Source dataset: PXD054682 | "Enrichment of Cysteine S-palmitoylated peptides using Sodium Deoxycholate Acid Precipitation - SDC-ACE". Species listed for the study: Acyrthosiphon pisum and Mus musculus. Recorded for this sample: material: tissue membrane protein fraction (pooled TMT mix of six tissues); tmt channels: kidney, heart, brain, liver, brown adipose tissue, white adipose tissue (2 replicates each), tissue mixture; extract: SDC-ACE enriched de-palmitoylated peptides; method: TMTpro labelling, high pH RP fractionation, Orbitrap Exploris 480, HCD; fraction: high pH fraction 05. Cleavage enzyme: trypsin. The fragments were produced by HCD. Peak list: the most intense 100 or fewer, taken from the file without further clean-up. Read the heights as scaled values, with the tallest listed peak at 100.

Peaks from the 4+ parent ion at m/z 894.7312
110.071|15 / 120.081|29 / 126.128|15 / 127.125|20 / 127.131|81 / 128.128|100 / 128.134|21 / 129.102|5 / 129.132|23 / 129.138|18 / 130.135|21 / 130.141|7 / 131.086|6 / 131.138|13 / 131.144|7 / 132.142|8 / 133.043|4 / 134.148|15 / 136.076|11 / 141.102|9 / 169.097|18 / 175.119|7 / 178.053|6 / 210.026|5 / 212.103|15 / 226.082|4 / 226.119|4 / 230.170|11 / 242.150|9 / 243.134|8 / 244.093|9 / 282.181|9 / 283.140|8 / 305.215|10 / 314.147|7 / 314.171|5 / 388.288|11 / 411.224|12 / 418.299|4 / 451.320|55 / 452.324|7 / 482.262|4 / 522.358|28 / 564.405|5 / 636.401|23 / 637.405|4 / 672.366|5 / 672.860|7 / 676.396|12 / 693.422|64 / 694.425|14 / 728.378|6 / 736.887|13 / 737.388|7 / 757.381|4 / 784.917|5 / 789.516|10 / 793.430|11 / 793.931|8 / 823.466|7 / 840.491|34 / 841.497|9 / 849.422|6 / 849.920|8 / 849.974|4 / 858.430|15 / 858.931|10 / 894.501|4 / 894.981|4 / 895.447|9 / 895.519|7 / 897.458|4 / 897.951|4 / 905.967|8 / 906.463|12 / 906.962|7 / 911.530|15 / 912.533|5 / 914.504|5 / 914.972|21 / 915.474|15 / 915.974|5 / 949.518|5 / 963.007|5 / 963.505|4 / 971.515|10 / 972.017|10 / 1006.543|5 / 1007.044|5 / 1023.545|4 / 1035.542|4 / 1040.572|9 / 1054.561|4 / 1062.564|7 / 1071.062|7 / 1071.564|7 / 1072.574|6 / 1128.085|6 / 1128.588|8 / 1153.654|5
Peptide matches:
* ENPNANK[+304.2071]GTLEDQIIQANPALEAFGNAK[+304.2071] - very strong
PTMs: a TMTpro tag on K7 and a TMTpro tag on K28 | Molecular formula: C143[13C]14H253N39[15N]4O51 | Calculated mass: 3574.8877 Da | Error: +2.2 ppm | Matched intensity: 83% | Protein: Myosin-6 (Myh6, Q02566) | Organism: Mus musculus | Order taken from the database: E1-N2, P3-L10, D12-Q13, P19-A20
Assigned peaks:
m/z 120.081: immonium F
m/z 126.128: reporter
m/z 127.125: reporter
m/z 127.131: reporter
m/z 128.128: reporter
m/z 128.134: reporter
m/z 129.132: reporter
m/z 129.138: reporter
m/z 130.135: reporter
m/z 130.141: reporter
m/z 131.138: reporter
m/z 131.144: reporter
m/z 132.142: reporter
m/z 134.148: reporter
m/z 141.102: int PA-28
m/z 169.097: int PA
m/z 212.103: int NP
m/z 226.082: b(2)-18
m/z 242.150: int QI
m/z 243.134: int LE
m/z 244.093: b(2)
m/z 282.181: int PAL
m/z 283.140: int PNA
m/z 305.215: whole tag
m/z 314.147: int QAN
m/z 314.171: int ALE
m/z 411.224: int PALE
m/z 451.320: y(1)
m/z 452.324: y(1) M+1
m/z 482.262: int PALEA
m/z 522.358: y(2)
m/z 636.401: y(3)
m/z 637.405: y(3) M+1
m/z 672.366: b(10)^2+
m/z 676.396: y(4)-17
m/z 693.422: y(4)
m/z 694.425: y(4) M+1
m/z 728.378: b(11)-17^2+
m/z 736.887: b(11)^2+
m/z 737.388: b(11)^2+ M+1
m/z 823.466: y(5)-17
m/z 840.491: y(5)
m/z 841.497: y(5) M+1
m/z 849.422: b(13)-18^2+
m/z 849.920: b(13)-17^2+
m/z 858.430: b(13)^2+
m/z 858.931: b(13)^2+ M+1
m/z 905.967: b(14)-18^2+
m/z 906.463: b(14)-17^2+
m/z 906.962: b(14)-17^2+ M+1
m/z 911.530: y(6)
m/z 912.533: y(6) M+1
m/z 914.972: b(14)^2+
m/z 915.474: b(14)^2+ M+1
m/z 915.974: b(14)^2+ M+2
m/z 963.007: b(15)-17^2+
m/z 963.505: b(15)-17^2+ M+1
m/z 971.515: b(15)^2+
m/z 972.017: b(15)^2+ M+1
m/z 1023.545: y(7)-17
m/z 1035.542: b(16)^2+
m/z 1040.572: y(7)
m/z 1054.561: b(7)-18
m/z 1071.062: b(17)^2+
m/z 1071.564: b(17)^2+ M+1
m/z 1128.085: b(18)^2+
m/z 1128.588: b(18)^2+ M+1
m/z 1153.654: y(8)